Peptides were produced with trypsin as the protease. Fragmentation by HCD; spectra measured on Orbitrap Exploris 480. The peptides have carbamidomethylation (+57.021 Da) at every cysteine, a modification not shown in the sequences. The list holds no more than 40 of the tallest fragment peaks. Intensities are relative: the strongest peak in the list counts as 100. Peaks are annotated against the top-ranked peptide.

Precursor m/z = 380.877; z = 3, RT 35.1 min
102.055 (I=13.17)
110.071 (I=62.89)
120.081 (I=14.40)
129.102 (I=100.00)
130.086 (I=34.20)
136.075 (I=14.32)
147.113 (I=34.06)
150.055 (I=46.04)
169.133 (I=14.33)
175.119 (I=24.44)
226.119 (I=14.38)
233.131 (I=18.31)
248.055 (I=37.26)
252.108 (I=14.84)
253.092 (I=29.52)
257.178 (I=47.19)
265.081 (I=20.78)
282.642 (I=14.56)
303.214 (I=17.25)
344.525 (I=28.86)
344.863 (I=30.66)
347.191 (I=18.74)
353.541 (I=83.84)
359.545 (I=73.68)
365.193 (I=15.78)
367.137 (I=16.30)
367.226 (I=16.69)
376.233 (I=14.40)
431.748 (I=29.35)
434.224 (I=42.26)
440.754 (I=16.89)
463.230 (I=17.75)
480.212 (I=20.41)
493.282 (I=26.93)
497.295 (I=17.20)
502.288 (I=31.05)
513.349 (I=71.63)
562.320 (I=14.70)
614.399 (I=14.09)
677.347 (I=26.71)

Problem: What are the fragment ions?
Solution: 175.119 -> y1 +R, 303.214 -> y2 +K, 513.349 -> y4 +PI, 257.178 -> y4^2+, 614.399 -> y5 +T, 376.233 -> y6^2+ +H, 440.754 -> y7^2+ +E, 497.295 -> y8^2+ +L, 367.226 -> y6-H2O^2+, 431.748 -> y7-H2O^2+, 463.230 -> b4-CH4SO, 233.131 -> a2, 359.545 -> parent-CH4SO^3+, 102.055 -> Imm-E, 110.071 -> Imm-H

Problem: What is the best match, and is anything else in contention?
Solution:
1. M(ox)LEHTPIKR (confidence 0.99)

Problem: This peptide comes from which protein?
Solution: SDR family NAD(P)-dependent oxidoreductase (DWZ95_06220, A0A415NCQ8, Bacteroides intestinalis), residues 212 to 220; number of other genes with the same peptide: 3.

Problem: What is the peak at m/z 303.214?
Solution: Peak m/z 303.214 -> y2: the last 2 residues (KR), charge 1+.

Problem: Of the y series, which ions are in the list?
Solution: y1, y2, y4, y5, y6, y7 and y8.

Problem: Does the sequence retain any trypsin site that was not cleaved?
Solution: It contains 1, located after K8.